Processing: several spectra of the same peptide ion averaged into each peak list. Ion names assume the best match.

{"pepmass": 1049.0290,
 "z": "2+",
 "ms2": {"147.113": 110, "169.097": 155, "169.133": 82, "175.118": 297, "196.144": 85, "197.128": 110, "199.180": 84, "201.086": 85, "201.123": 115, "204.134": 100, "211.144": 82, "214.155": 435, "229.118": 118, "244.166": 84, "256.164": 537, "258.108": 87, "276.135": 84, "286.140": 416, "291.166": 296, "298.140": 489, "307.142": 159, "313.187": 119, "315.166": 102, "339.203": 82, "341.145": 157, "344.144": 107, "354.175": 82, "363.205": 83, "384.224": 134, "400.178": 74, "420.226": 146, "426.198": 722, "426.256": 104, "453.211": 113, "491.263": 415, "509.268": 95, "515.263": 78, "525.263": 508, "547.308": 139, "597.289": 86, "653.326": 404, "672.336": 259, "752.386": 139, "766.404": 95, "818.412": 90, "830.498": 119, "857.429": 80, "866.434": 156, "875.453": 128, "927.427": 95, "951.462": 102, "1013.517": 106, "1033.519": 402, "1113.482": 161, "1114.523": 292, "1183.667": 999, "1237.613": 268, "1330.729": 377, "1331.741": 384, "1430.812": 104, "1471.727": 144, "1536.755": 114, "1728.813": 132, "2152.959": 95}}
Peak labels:
ion	m/z
y1 +K	147.113
y3 +GC	307.142
y4 +L	420.226
y5 +A	491.263
y8 +PMV	818.412
y9 +G	875.453
y11 +GT	1033.519
y13 +GF	1237.613
y15 +SF	1471.727
y18 +GAE	1728.813
y21++ +AIL	1013.517
b3 +AAI	256.164
b5 +LG	426.256
int. GAE	258.108
Top hit: AAILGAESFGFGTGPMVALGCK (99%)
Modifications: none; Molecular formula: C94H149N23O27S2; Calculated monoisotopic mass: 2096.0435 Da; Explained intensity: 22%; Backbone bonds with an ion: 13 of 21; Stretches of unproven order: A2-I3, A6-E7, S8-F9, G10-F11, G12-T13, P15-V17, G20-C21

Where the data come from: The sample comes from Escherichia coli. The fragments were produced by HCD.